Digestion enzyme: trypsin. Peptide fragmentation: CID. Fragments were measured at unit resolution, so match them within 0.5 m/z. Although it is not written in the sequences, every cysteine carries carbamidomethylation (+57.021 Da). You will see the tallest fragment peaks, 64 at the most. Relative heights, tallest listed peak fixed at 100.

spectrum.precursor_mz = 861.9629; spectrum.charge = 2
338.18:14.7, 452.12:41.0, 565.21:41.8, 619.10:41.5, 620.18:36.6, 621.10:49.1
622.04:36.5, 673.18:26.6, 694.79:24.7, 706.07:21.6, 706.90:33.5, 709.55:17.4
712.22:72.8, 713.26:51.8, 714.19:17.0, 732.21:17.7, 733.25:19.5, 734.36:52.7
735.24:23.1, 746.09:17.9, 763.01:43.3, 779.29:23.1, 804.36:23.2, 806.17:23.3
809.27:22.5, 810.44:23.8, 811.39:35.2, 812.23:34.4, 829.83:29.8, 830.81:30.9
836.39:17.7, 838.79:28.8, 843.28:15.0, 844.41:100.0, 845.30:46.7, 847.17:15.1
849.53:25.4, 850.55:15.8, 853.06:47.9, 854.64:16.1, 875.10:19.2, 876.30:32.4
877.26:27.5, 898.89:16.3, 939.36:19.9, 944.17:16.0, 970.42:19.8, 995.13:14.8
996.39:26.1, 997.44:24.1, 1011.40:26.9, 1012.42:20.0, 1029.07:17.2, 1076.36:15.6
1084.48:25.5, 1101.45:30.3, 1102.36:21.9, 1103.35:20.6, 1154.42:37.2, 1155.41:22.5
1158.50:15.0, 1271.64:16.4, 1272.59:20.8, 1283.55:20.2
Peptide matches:
1) VVLQEGTGQVFINYR	0.99
Molecular formula: C78H123N21O23; Share of listed intensity explained: 28%; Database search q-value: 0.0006
Assignments:
712.22,y5
853.06,precursor-18(2+)
763.01,y13(2+)
565.21,y4
452.12,y3
1154.42,y10
811.39,y6
1011.40,b10
996.39,y8
1155.41,y10+i
1283.55,y11
1012.42,b10+i
939.36,y7
1271.64,b12
1158.50,b11
338.18,y2